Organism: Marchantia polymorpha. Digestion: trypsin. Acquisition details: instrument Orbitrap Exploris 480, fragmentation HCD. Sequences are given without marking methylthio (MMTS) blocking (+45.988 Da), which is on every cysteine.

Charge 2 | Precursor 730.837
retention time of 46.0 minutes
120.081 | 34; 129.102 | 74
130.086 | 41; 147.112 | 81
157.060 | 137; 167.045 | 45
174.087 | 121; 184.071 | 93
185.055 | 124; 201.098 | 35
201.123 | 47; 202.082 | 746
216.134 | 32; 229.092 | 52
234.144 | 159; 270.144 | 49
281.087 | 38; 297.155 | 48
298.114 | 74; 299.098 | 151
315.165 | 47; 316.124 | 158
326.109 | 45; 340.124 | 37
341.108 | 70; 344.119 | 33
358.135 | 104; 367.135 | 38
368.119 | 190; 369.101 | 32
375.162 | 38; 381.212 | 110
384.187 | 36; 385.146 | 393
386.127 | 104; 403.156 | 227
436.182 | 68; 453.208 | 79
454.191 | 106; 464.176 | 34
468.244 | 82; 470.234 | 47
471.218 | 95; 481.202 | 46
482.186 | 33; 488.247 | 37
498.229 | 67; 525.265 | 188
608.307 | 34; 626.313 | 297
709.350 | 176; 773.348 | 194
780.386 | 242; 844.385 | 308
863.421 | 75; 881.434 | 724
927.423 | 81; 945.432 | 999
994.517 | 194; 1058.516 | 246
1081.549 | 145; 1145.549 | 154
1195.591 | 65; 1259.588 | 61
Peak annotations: 147.112 (y1) | 234.144 (y2) | 381.212 (y3) | 468.244 (y4) | 525.265 (y5) | 626.313 (y6) | 773.348 (y7) | 844.385 (y8) | 945.432 (y9) | 1058.516 (y10) | 1145.549 (y11) | 1259.588 (y12) | 202.082 (b2) | 316.124 (b3) | 403.156 (b4) | 129.102 (y1-H2O) | 130.086 (y1-NH3) | 216.134 (y2-H2O) | 608.307 (y6-H2O) | 709.350 (y7-CH4SO) | 780.386 (y8-CH4SO) | 881.434 (y9-CH4SO) | 927.423 (y9-H2O) | 994.517 (y10-CH4SO) | 1081.549 (y11-CH4SO) | 1195.591 (y12-CH4SO) | 184.071 (b2-H2O) | 185.055 (b2-NH3) | 298.114 (b3-H2O) | 299.098 (b3-NH3) | 385.146 (b4-H2O) | 386.127 (b4-NH3) | 498.229 (b5-H2O) | 174.087 (a2) | 375.162 (a4) | 201.098 (NN-CO internal) | 201.123 (SI internal) | 229.092 (NN internal) | 297.155 (NSI-H2O internal) | 315.165 (NSI internal) | 120.081 (imm(F))
Assignment: SNNSITAM[Oxidation]TGSFSK
Posterior probability: 99%
Theoretical neutral mass: 1459.6613 Da | Share of listed intensity explained: 83% | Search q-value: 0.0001 | Protein: Lipoyl-binding domain-containing protein (AXG93_2210s1080, A0A176VWN7) | Position in protein: 169-182 | Observed mass: 1459.659 Da